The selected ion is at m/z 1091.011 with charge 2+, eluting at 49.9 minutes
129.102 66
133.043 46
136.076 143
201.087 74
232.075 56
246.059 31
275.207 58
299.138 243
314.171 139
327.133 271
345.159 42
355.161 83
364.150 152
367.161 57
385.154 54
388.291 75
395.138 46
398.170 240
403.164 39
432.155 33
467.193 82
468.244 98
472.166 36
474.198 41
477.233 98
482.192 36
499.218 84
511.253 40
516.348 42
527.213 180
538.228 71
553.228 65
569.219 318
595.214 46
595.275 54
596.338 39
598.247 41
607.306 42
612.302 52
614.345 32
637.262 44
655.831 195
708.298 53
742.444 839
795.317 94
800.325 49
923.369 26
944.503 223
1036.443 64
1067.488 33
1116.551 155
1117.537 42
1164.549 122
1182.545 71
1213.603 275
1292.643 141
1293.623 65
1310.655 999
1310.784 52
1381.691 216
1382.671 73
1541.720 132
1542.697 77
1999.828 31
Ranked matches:
1) YYAELC[Carbamidomethyl]APPGN[Deamidated]SDPEQLKK: 0.99
Theoretical neutral mass: 2180.0096 Da
Taxon: Homo sapiens
Stretches of unproven order: G10-N11, S12-D13, P14-E15
Annotation: 275.207 = y2 | 388.291 = y3 | 516.348 = y4 | 742.444 = y6 | 944.503 = y8 | 1116.551 = y10 | 1213.603 = y11 | 607.306 = y11(2+) | 1310.655 = y12 | 655.831 = y12(2+) | 1381.691 = y13 | 1541.720 = y14 | 327.133 = b2 | 398.170 = b3 | 527.213 = b4 | 800.325 = b6 | 129.102 = y1-18 | 1292.643 = y12-18 | 1293.623 = y12-17 | 299.138 = a2 | 499.218 = a4 | 201.087 = internal AE | 232.075 = internal C[Carbamidomethyl]A | 314.171 = internal AEL | 345.159 = internal LC[Carbamidomethyl]A | 355.161 = internal PEQ | 364.150 = internal YAE | 367.161 = internal PPGN[Deamidated] | 385.154 = internal ELC[Carbamidomethyl]-18 | 403.164 = internal ELC[Carbamidomethyl] | 468.244 = internal PEQL | 472.166 = internal PGN[Deamidated]SD | 474.198 = internal AELC[Carbamidomethyl] | 477.233 = internal YAEL | 569.219 = internal PPGN[Deamidated]SD | 596.338 = internal PEQLK | 133.043 = Imm-C(cam) | 136.076 = Imm-Y

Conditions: Taxon: Homo sapiens. Sample conditions: clinical group: histologically normal; time: adult; material: retina; extract: basic reversed-phase peptide fractionation; method: basic reversed-phase fractionation, LTQ Orbitrap Elite; fraction: 02. For digestion, trypsin was used. The data were collected using HCD fragmentation.